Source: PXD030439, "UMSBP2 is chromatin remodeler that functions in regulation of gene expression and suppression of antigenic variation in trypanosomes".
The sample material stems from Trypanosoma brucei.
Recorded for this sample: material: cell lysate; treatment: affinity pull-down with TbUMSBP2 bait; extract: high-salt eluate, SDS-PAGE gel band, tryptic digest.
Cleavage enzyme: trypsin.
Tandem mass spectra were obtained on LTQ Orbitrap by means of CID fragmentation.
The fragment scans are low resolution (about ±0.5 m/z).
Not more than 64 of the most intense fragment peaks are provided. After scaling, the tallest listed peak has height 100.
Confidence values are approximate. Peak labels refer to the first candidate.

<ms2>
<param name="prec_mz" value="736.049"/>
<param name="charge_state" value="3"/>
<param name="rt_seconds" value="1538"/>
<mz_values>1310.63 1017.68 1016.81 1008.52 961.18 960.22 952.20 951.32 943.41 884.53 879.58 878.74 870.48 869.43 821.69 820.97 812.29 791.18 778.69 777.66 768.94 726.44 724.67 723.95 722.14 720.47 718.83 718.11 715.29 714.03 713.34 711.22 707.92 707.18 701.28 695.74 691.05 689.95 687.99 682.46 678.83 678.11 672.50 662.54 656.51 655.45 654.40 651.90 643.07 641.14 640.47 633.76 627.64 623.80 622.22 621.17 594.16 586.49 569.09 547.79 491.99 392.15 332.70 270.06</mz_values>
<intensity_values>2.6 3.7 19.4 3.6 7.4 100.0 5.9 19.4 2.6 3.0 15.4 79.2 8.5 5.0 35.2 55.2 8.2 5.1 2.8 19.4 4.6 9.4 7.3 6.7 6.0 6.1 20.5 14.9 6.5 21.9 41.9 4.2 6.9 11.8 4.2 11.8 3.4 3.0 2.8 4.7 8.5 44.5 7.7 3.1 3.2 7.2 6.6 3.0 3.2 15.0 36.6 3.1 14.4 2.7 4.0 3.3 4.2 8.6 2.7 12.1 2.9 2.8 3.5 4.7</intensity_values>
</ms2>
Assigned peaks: 627.64 [y10 2+] | 713.34 [y12 2+ +AT] | 777.66 [y13 2+ +K] | 820.97 [y14 2+ +S] | 547.79 [y14 3+] | 878.74 [y15 2+ +D] | 960.22 [y16 2+ +Y] | 640.47 [y16 3+] | 707.18 [y18 3+ +SI] | 654.40 [y5-NH3] | 270.06 [b3-H2O] | 812.29 [y14-H2O 2+ or y14-NH3 2+] | 951.32 [y16-H2O 2+ or y16-NH3 2+] | 1016.81 [y17 2+ or b18 2+]
Proposed peptide: SSIYDSKATLQNNLPNERR (99%)
Mods: none
Elemental formula: C92H152N30O33
Calculated mass: 2205.1138 Da
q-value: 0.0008
Protein: Glyceraldehyde-3-phosphate dehydrogenase, glycosomal (P22512)
Residues: 307-325
Residues the ladder does not order: S2-I3, A8-T9, L10-R19